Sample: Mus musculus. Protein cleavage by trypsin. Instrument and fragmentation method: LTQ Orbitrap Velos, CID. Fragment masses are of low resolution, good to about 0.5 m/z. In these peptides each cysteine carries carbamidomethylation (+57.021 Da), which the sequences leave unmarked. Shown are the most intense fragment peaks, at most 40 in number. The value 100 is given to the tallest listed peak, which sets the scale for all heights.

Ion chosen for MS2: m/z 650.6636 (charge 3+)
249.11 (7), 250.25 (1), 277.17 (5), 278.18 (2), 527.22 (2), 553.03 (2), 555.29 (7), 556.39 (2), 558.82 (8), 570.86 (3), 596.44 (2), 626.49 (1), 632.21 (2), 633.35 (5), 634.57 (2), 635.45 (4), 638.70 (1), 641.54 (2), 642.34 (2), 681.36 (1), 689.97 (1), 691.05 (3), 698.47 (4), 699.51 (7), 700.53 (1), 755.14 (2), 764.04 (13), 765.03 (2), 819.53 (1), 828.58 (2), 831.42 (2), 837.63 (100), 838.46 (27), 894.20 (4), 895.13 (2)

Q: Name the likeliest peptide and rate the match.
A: YLFEQESFDHVPALVR
Assignment confidence: firm, 99%

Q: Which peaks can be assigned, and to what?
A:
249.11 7 a2
250.25 1 ?
277.17 5 b2
278.18 2 ?
527.22 2 ?
553.03 2 ?
555.29 7 y5
556.39 2 y5 13C
558.82 8 y14 3+
570.86 3 y10 2+
596.44 2 y15 3+
626.49 1 ?
632.21 2 ?
633.35 5 ?
634.57 2 ?
635.45 4 y11 2+
638.70 1 ?
641.54 2 ?
642.34 2 ?
681.36 1 ?
689.97 1 ?
691.05 3 ?
698.47 4 b11 2+
699.51 7 y12 2+
700.53 1 ?
755.14 2 ?
764.04 13 y13 2+
765.03 2 ?
819.53 1 ?
828.58 2 ?
831.42 2 ?
837.63 100 y14 2+
838.46 27 ?
894.20 4 y15 2+
895.13 2 ?

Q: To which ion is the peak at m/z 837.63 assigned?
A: The peak at m/z 837.63 belongs to y14 2+, i.e. the last 14 residues (FEQESFDHVPALVR), charge 2+.

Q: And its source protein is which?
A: SH2 domain-containing protein 3C (Sh2d3c, Q9QZS8), residues 278 to 293.